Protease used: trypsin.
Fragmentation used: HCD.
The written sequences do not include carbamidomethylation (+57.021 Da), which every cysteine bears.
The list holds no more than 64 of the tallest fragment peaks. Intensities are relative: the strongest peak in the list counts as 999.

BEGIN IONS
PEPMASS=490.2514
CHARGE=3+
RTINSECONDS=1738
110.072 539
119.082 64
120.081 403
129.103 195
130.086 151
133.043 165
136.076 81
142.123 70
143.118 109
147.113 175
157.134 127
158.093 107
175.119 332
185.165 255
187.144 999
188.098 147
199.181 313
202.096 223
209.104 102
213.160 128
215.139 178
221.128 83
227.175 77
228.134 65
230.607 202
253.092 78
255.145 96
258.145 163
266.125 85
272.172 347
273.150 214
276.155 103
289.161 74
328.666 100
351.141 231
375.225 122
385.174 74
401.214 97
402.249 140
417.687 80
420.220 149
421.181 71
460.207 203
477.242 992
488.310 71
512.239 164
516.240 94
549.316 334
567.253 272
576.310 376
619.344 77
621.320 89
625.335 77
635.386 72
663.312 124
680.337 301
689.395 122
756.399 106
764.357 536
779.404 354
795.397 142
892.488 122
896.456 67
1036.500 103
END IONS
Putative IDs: {"HQHGITCFLVEK": "almost certain, 99%"}
Modified residues: only the fixed ones
Calculated monoisotopic mass: 1467.7293 Da
Matched intensity: 25%
Bond coverage: 9 of 11
Measured neutral mass: 1467.732 Da
Residues the ladder does not order: H1-Q2, T6-C7
Marked peaks: H immonium at 110.072, F immonium at 120.081, b3^2 at 202.096, b4 at 460.207, b4^2 at 230.607, y1-H2O at 129.103, y1 at 147.113, C(cam) immonium at 133.043, y2-H2O at 258.145, y1-NH3 at 130.086, y3 at 375.225, y2 at 276.155, b6-H2O^2 at 328.666, b2 at 266.125, b7^2 at 417.687, b3-H2O at 385.174, y4 at 488.310, y7 at 896.456
Probably mixed in: SQVHDIVLVGGSTR (3+), giving y1 at 175.119, y4 at 420.220, y5 at 477.242, b5 at 567.253, y6 at 576.310, b6 at 680.337, y7 at 689.395, b7 at 779.404, b8 at 892.488